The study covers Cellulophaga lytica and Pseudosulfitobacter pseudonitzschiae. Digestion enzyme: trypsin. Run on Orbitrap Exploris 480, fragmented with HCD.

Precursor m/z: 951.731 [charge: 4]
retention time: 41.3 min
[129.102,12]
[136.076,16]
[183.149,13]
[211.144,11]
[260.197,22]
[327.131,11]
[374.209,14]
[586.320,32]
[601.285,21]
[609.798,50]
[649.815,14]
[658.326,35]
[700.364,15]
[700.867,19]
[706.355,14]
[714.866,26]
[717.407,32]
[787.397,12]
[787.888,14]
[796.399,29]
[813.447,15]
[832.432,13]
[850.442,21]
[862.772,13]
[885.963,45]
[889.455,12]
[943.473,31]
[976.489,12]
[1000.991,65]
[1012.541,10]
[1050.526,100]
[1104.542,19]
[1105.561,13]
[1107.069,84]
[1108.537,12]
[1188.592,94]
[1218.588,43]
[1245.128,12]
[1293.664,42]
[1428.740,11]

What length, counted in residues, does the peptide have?
Its length is 35 residues.

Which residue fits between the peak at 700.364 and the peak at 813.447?
The residue mass of leucine or isoleucine (L/I) is 113.084, which matches the gap of 113.083.

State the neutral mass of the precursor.
3802.895 Da, obtained as 4 × (m/z − 1.00728).

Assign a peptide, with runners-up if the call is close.
#1 IRGFGSVN[+0.9840]GSQNPLYIVDDAPFRGSLNDINPNDIK	0.98

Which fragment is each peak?
129.102 → y1-H2O
136.076 → imm. Y
183.149 → internal PL-CO
211.144 → internal PL
260.197 → y2
327.131 → internal PND
374.209 → internal PLY
586.320 → y5
601.285 → b12-NH3^2
609.798 → b12^2
649.815 → b13-NH3^2
658.326 → b13^2
700.364 → y6
706.355 → b14-NH3^2
714.866 → b14^2
717.407 → b7
787.397 → b15-H2O^2
787.888 → b15-NH3^2
796.399 → b15^2
813.447 → y7
832.432 → b8
850.442 → y15^2
862.772 → y23^3
885.963 → y16^2
889.455 → b9
943.473 → y17^2
976.489 → b10
1000.991 → y18^2
1050.526 → y19^2
1104.542 → b11
1107.069 → y20^2
1188.592 → y21^2
1218.588 → b12
1245.128 → y22^2
1293.664 → y23^2
1428.740 → b14

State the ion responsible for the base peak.
The signal at m/z 1050.526 is annotated y19^2: the last 19 residues (VDDAPFRGSLNDINPNDIK), charge 2+.

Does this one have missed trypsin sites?
Yes, 2; the enzyme did not cut after R2 and R23.

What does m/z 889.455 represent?
The identity of the m/z 889.455 peak is b9: the first 9 residues (IRGFGSVNG), charge 1+.